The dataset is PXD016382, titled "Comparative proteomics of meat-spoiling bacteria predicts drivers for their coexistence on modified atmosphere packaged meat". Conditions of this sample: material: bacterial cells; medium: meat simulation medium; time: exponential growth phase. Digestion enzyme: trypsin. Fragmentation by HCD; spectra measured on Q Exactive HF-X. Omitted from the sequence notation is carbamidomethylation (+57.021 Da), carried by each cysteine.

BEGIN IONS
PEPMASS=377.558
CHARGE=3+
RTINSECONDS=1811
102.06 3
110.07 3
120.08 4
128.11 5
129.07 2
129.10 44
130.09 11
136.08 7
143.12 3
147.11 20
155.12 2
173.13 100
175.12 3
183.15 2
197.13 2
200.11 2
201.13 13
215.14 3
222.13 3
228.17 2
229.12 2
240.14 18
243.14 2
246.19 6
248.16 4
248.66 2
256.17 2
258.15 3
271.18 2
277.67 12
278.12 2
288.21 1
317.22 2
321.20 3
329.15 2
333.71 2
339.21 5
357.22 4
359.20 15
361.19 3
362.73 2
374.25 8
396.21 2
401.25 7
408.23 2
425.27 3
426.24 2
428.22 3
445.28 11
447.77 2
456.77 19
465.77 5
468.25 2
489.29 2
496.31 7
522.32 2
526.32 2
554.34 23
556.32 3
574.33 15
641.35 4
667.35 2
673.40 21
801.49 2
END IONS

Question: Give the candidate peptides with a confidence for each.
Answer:
1. SLEKVEAGAVK 99%

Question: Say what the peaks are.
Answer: 102.06 (immonium E), 129.07 (AG internal), 129.10 (y1-18), 130.09 (y1-17), 147.11 (y1), 173.13 (a2), 200.11 (AGA internal), 201.13 (b2), 215.14 (LE-28 internal), 228.17 (y2-18), 229.12 (VE internal), 240.14 (EK-18 internal), 243.14 (LE internal), 246.19 (y2), 258.15 (EK internal), 317.22 (y3), 329.15 (EAGA internal), 357.22 (y4-17), 374.25 (y4), 401.25 (y8^2+), 445.28 (y5), 456.77 (y9-18^2+), 465.77 (y9^2+), 522.32 (y10^2+), 556.32 (y6-18), 574.33 (y6), 673.40 (y7), 801.49 (y8)

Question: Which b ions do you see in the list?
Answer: b2.